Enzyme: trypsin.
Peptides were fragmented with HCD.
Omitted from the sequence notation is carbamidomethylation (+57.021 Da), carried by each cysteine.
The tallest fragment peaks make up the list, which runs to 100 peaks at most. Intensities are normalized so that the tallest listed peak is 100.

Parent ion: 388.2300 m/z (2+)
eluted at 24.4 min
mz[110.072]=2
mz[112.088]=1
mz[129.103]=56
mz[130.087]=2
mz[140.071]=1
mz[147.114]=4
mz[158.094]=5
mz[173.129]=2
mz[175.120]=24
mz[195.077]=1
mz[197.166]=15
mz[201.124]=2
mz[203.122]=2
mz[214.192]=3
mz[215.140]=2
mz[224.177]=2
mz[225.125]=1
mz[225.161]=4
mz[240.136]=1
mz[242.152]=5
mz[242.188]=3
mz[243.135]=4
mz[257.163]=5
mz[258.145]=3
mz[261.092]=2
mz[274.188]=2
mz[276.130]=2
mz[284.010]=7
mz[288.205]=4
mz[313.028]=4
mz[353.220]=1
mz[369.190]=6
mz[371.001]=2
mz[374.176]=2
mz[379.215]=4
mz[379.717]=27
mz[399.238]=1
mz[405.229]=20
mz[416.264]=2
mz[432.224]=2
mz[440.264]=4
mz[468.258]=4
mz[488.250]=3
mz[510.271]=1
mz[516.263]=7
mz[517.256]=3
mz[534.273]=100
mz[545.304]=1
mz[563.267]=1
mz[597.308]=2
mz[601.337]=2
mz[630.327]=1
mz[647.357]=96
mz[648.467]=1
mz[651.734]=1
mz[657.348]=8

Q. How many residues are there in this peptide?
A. 6 amino acid residues.

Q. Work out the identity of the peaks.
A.
mz,ion
175.120,y1 +R
274.188,y2 +V
405.229,y3 +M
534.273,y4 +E
647.357,y5 +I
242.188,b2 +KI
601.337,b5 +EMV
158.094,y1-NH3
257.163,y2-NH3
516.263,y4-H2O
630.327,y5-NH3
224.177,b2-H2O
225.161,b2-NH3
353.220,b3-H2O
214.192,a2
379.717,parent-NH3++
215.140,int. IE-CO
225.125,int. IE-H2O
243.135,int. IE
261.092,int. EM
374.176,int. IEM
112.088,imm R-NH3

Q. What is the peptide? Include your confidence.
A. KIEMVR [99%]

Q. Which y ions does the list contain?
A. y1, y2, y3, y4 and y5.

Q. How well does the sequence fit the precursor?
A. The theoretical m/z is 388.2284, which gives an error of +4.2 ppm.

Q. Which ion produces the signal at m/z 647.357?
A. Assignment for m/z 647.357: y5, i.e. the last 5 residues (IEMVR), charge 1+.

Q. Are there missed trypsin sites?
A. Yes, 1; the enzyme did not cut after K1.